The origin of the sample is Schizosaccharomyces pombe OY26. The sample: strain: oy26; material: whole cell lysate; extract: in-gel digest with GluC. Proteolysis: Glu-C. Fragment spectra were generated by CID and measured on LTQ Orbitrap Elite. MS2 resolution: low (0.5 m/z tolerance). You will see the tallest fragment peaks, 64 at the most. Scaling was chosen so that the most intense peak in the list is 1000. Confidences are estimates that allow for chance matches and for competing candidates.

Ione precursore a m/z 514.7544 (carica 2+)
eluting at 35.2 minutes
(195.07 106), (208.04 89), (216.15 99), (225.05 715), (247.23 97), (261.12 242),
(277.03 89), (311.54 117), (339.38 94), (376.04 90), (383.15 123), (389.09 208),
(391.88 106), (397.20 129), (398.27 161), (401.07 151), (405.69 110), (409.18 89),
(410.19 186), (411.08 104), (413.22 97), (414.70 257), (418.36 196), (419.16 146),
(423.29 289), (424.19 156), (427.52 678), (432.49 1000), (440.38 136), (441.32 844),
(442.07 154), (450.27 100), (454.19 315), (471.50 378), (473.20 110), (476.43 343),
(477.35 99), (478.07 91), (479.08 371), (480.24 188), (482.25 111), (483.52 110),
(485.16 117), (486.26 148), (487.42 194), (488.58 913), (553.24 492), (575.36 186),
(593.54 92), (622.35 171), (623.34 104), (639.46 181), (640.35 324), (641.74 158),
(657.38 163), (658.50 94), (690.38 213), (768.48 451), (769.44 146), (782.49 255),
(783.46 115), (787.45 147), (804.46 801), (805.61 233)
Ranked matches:
#1 SHNDVSKLE [0.99]
Mods: none
Chemical formula: C42H69N13O17
Matched intensity: 40%
Cleavages seen: 8 of 8
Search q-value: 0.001
From protein: RuvB-like helicase 2 (rvb2, O94692)
Position in protein: 7-15
Taxon: Schizosaccharomyces pombe
Measured neutral mass: 1027.494 Da
Order taken from the database: none
Fragment matches:
- b2, 225.05
- y2, 261.12
- b8++, 441.32
- b4, 454.19
- y8++, 471.50
- y4, 476.43
- y4 13C, 477.35
- b5, 553.24
- y5, 575.36
- b6, 640.35
- y6, 690.38
- b7, 768.48
- b7 13C, 769.44
- y7-NH3, 787.45
- y7, 804.46
- y7 13C, 805.61